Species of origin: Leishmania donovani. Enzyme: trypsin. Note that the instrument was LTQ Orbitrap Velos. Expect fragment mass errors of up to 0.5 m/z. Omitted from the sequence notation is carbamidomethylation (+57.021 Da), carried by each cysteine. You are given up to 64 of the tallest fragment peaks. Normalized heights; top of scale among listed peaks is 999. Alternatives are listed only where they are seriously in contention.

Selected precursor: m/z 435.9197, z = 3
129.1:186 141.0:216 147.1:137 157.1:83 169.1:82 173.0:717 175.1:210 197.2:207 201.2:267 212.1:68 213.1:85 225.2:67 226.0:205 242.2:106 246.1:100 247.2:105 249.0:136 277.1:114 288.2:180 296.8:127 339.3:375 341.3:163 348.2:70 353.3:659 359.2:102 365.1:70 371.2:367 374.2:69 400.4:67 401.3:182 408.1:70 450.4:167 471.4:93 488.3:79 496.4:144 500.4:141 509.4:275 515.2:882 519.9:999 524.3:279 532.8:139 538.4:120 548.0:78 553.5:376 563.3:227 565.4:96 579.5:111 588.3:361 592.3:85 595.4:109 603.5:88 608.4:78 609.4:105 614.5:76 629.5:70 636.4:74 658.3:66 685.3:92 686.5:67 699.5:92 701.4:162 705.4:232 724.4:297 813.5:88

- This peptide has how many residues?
  Residue count: 11.

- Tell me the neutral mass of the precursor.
  A neutral mass of 1304.737 Da follows from (m/z − 1.00728) × 3.

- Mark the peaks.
  147.1: y1+
359.2: y3+
496.4: y4+
724.4: y6+
532.8: y9++
339.3: b3+
129.1: y1-H2O+
341.3: y3-H2O+
225.2: b2-NH3+
242.2: b2+ or y2-H2O+

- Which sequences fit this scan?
  #1 KLPNEPMHVIK, almost certain

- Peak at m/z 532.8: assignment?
  That's y9++ at m/z 532.8, in other words the last 9 residues (PNEPMHVIK), charge 2+.

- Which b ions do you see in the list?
  b3.

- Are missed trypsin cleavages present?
  1: after K1.

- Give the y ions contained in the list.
  y1, y3, y4, y6 and y9.